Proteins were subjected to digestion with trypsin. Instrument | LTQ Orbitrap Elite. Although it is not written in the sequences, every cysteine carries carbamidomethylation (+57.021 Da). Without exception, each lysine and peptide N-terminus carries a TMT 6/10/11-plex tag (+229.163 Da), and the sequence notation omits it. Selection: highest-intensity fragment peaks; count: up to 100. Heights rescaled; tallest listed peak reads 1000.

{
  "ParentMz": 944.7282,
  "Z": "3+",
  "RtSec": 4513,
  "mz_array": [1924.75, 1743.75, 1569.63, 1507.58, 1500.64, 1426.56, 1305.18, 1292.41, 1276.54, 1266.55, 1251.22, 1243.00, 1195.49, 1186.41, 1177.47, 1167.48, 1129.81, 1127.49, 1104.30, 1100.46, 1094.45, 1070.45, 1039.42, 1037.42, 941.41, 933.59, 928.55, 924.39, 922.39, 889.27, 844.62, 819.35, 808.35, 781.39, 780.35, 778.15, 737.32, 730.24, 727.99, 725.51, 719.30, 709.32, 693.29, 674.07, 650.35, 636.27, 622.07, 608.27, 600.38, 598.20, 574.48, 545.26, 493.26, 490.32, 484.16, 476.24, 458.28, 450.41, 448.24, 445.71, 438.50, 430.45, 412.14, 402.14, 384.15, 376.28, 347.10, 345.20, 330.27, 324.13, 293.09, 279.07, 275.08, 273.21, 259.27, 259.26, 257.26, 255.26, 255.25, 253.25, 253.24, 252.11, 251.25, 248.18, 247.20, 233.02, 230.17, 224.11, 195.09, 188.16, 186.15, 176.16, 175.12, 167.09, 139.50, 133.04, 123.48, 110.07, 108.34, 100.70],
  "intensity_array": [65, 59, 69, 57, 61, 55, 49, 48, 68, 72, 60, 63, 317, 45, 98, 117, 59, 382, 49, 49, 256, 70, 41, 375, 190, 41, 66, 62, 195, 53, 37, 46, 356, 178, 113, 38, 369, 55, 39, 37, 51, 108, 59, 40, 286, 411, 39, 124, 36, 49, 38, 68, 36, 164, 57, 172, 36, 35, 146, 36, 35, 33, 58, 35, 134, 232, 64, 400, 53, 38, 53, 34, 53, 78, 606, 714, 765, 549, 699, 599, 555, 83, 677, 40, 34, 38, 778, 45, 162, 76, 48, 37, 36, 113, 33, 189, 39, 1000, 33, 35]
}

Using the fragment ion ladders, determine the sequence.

The precursor is at m/z 944.7282, its charge is 3+, and its neutral mass is 2831.163 Da.

Beginning at water plus a proton (19.018), read the y ions from the C-terminus:
y1 376.28: +357.26 = K(+229.16)
y2 490.32: +114.04 = N
y3 650.35: +160.03 = C(+57.02)
y4 781.39: +131.04 = M
y5 941.41: +160.02 = C(+57.02)
y 1127.49: +186.08 = a gap consistent with W, or A + D, or E + G
End of the y ladder to MH+: 1704.68 = a gap of unknown composition

b series, N-terminal end first, starting from the mass of a proton (1.007):
b1 345.20: +344.19 = D with the terminal +229.16
b2 476.24: +131.04 = M
b3 636.27: +160.03 = C(+57.02)
b4 737.32: +101.05 = T
b5 808.35: +71.03 = A
b6 922.39: +114.04 = N
b7 1037.42: +115.03 = D
b8 1094.45: +57.03 = G
b9 1195.49: +101.04 = T

b 1195.49 plus y 1127.49 differs from the neutral mass plus two protons by 510.20 = a gap of unknown composition

That gives DMCTANDGT<510.20><186.08>CMCNK; these steps do not settle the rest.

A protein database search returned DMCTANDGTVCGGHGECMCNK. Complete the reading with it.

Gap 510.20 -> VC[Carbamidomethyl]GGH (510.201)
Gap 186.08 -> GE (186.064)
Peptide mass: 2831.163 Da (calculated).

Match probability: 0.99
Identified fragments: imm. H = 110.07, imm. C(cam) = 133.04, tag ion = 230.17, int(GGH) = 252.11, int(CGG) = 275.08, int(HGE) = 324.13, b1 = 345.20, int(GEC) = 347.10, y1 = 376.28, int(CGGH) = 412.14, a2 = 448.24, b2 = 476.24, int(HGEC) = 484.16, y2 = 490.32, a3 = 608.27, b3 = 636.27, y3 = 650.35, a4 = 709.32, b4-18 = 719.30, b4 = 737.32, a5 = 780.35, y4 = 781.39, b5 = 808.35, y12^2 = 819.35, b6 = 922.39, y5-17 = 924.39, y5 = 941.41, b7 = 1037.42, y17-18^2 = 1039.42, b8 = 1094.45, y7 = 1127.49, b9 = 1195.49, b10-18 = 1276.54